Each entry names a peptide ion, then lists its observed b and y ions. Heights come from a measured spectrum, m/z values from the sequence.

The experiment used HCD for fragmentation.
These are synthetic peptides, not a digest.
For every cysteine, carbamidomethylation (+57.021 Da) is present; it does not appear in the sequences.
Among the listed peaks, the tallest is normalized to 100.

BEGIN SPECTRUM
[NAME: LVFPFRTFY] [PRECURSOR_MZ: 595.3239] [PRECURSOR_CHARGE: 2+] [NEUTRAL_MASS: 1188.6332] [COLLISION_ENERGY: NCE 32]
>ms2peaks
- 182.081 | 6 <y1>
- 213.160 | 44 <b2>
- 360.228 | 2 <b3>
- 415.713 | 53 <y6²⁺>
- 489.248 | 14 <y7²⁺>
- 586.298 | 4 <y4>
- 733.367 | 18 <y5>
- 830.420 | 100 <y6>
- 977.488 | 61 <y7>
- 1008.567 | 1 <b8>
- 1076.556 | 5 <y8>
END SPECTRUM

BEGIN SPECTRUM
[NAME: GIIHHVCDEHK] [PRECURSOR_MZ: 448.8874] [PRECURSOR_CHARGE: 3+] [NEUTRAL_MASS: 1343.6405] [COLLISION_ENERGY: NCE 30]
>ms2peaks
- 147.113 | 18 <y1>
- 171.113 | 24 <b2>
- 279.661 | 2 <b5²⁺>
- 284.172 | 22 <y2>
- 329.195 | 1 <b6²⁺>
- 344.640 | 2 <y5²⁺>
- 394.174 | 5 <y6²⁺>
- 409.211 | 2 <b7²⁺>
- 413.214 | 12 <y3>
- 421.256 | 7 <b4>
- 462.703 | 50 <y7²⁺>
- 466.724 | 6 <b8²⁺>
- 528.241 | 8 <y4>
- 531.233 | 100 <y8²⁺>
- 558.315 | 13 <b5>
- 587.775 | 70 <y9²⁺>
- 599.775 | 2 <b10²⁺>
- 657.383 | 5 <b6>
- 688.272 | 32 <y5>
- 787.340 | 32 <y6>
- 924.399 | 66 <y7>
- 932.441 | 4 <b8>
- 1061.483 | 8 <b9>
END SPECTRUM

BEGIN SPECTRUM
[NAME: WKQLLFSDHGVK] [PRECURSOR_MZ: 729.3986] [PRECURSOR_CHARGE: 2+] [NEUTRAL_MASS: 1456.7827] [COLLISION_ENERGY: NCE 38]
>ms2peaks
- 147.113 | 31 <y1>
- 246.181 | 5 <y2>
- 303.203 | 34 <y3>
- 315.182 | 29 <b2>
- 440.262 | 100 <y4>
- 443.240 | 42 <b3>
- 555.289 | 12 <y5>
- 556.324 | 11 <b4>
- 642.321 | 30 <y6>
- 789.389 | 48 <y7>
- 902.473 | 40 <y8>
- 1015.557 | 40 <y9>
- 1143.616 | 17 <y10>
END SPECTRUM

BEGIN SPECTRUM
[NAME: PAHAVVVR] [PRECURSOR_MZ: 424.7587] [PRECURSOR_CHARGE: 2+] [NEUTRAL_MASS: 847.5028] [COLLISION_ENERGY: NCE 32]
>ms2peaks
- 169.097 | 7 <b2>
- 175.119 | 47 <y1>
- 274.187 | 4 <y2>
- 306.156 | 13 <b3>
- 340.714 | 90 <y6²⁺>
- 373.256 | 11 <y3>
- 376.232 | 20 <y7²⁺>
- 377.193 | 5 <b4>
- 472.324 | 43 <y4>
- 476.262 | 4 <b5>
- 543.361 | 100 <y5>
- 575.330 | 4 <b6>
- 680.420 | 32 <y6>
- 751.457 | 20 <y7>
END SPECTRUM

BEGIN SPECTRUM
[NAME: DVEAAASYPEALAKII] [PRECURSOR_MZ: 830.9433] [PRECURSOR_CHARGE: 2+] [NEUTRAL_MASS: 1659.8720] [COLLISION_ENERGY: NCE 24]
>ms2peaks
- 132.102 | 2 <y1>
- 215.103 | 40 <b2>
- 245.186 | 29 <y2>
- 344.145 | 56 <b3>
- 373.281 | 38 <y3>
- 415.182 | 74 <b4>
- 444.318 | 47 <y4>
- 486.219 | 81 <b5>
- 557.257 | 64 <b6>
- 557.402 | 12 <y5>
- 623.856 | 2 <y12²⁺>
- 628.439 | 26 <y6>
- 644.289 | 34 <b7>
- 659.374 | 2 <y13²⁺>
- 708.854 | 7 <b14²⁺>
- 723.896 | 7 <y14²⁺>
- 757.482 | 2 <y7>
- 765.396 | 8 <b15²⁺>
- 773.430 | 11 <y15²⁺>
- 807.352 | 16 <b8>
- 854.535 | 100 <y8>
- 1017.598 | 42 <y9>
- 1033.447 | 2 <b10>
- 1104.630 | 68 <y10>
- 1175.667 | 62 <y11>
- 1217.568 | 8 <b12>
- 1246.704 | 31 <y12>
- 1288.606 | 10 <b13>
- 1317.741 | 14 <y13>
- 1416.701 | 3 <b14>
- 1446.784 | 2 <y14>
END SPECTRUM

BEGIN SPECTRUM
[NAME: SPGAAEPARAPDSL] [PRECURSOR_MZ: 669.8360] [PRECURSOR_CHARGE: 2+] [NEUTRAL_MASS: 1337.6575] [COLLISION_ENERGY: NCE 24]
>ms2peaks
- 185.092 | 14 <b2>
- 219.134 | 4 <y2>
- 242.114 | 18 <b3>
- 313.151 | 41 <b4>
- 384.188 | 34 <b5>
- 413.725 | 3 <y8²⁺>
- 431.214 | 16 <y4>
- 454.733 | 2 <b10²⁺>
- 502.251 | 7 <y5>
- 503.259 | 3 <b11²⁺>
- 513.230 | 65 <b6>
- 560.773 | 15 <b12²⁺>
- 577.794 | 4 <y12²⁺>
- 604.289 | 17 <b13²⁺>
- 610.283 | 1 <b7>
- 626.320 | 31 <y13²⁺>
- 658.352 | 5 <y6>
- 681.320 | 3 <b8>
- 729.389 | 3 <y7>
- 826.442 | 100 <y8>
- 837.421 | 5 <b9>
- 908.458 | 9 <b10>
- 955.484 | 30 <y9>
- 1026.521 | 36 <y10>
- 1097.559 | 5 <y11>
- 1120.538 | 2 <b12>
- 1154.580 | 14 <y12>
END SPECTRUM